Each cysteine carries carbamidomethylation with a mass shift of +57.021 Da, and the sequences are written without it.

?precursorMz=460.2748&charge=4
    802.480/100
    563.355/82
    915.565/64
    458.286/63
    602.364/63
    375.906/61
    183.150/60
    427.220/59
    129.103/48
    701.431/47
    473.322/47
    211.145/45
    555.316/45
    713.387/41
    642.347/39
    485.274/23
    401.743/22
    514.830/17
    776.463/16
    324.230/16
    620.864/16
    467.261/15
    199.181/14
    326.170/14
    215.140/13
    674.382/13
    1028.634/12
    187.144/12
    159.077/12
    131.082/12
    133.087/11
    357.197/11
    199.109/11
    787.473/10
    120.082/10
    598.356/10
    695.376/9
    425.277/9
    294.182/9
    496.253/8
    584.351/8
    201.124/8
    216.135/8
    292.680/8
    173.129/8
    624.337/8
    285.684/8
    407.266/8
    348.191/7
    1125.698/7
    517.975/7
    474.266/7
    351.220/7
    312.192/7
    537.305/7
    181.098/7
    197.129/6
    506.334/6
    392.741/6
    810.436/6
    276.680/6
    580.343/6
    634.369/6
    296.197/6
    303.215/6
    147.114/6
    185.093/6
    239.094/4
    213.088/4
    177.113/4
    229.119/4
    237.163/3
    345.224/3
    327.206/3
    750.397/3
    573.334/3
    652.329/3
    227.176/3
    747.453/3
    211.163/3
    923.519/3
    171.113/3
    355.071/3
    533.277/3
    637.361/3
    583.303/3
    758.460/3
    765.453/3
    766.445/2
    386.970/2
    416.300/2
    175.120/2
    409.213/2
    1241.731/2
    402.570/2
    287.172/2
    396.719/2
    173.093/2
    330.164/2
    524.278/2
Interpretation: ASKPTLDPIITVEGLRK [99%]
Modifications: none
Elemental formula: C82H144N22O25
Calculated mass: 1837.0673 Da
Share of listed intensity explained: 83%
Measured neutral mass: 1837.070 Da
Stretches of unproven order: A1-S2, P4-T5
Peak labels: 147.114: y1; 303.215: y2; 416.300: y3; 473.322: y4; 237.163: y4(2+); 602.364: y5; 701.431: y6; 351.220: y6(2+); 802.480: y7; 401.743: y7(2+); 915.565: y8; 458.286: y8(2+); 514.830: y9(2+); 1125.698: y10; 563.355: y10(2+); 375.906: y10(3+); 620.864: y11(2+); 776.463: y14(2+); 517.975: y14(3+); 159.077: b2; 287.172: b3; 485.274: b5; 598.356: b6; 713.387: b7; 357.197: b7(2+); 810.436: b8; 923.519: b9; 129.103: y1-18; 584.351: y5-18; 292.680: y5-18(2+); 392.741: y7-18(2+); 467.261: b5-18; 580.343: b6-18; 695.376: b7-18; 348.191: b7-18(2+); 396.719: b8-18(2+); 674.382: b13-18(2+); 131.082: a2; 171.113: int. GL; 173.129: int. TV-28; 181.098: int. PT-18; 183.150: int. PI-28; 185.093: int. DP-28; 187.144: int. TL-28; 197.129: int. TL-18; 199.109: int. PT; 199.181: int. II-28; 201.124: int. TV; 211.145: int. PI; 213.088: int. DP; 215.140: int. TL; 216.135: int. SK; 227.176: int. II; 229.119: int. LD; 294.182: int. PTL-18; 312.192: int. PTL; 324.230: int. PII; 326.170: int. LDP; 327.206: int. KPT; 425.277: int. PIIT; 427.220: int. PTLD; 637.361: int. PTLDPI

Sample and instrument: Origin (species): Homo sapiens. Fragmentation mode: HCD.